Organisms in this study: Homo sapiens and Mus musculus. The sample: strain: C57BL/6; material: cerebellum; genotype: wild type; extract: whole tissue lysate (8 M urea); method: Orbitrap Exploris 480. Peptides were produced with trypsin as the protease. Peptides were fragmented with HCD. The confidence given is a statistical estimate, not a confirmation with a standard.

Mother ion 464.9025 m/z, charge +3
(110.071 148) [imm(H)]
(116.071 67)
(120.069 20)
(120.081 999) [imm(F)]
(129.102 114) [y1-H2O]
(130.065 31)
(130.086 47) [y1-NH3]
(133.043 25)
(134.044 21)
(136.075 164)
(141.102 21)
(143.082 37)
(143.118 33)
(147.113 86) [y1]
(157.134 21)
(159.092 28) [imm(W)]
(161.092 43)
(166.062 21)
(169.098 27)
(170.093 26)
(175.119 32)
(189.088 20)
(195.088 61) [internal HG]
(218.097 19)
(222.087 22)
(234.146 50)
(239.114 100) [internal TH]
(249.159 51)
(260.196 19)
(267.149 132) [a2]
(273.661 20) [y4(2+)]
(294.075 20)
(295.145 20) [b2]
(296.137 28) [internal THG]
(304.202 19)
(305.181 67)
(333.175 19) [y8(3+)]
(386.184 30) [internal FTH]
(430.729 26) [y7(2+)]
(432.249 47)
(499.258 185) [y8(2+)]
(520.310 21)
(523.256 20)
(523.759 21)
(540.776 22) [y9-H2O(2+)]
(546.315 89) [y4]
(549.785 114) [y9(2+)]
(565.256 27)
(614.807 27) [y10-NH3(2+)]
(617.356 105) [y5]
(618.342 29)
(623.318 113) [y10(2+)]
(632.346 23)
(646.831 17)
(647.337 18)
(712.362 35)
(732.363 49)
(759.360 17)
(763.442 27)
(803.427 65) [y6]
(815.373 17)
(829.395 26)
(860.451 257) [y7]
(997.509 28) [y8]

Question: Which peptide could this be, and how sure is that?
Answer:
1. FFTHGWAGWRK 99%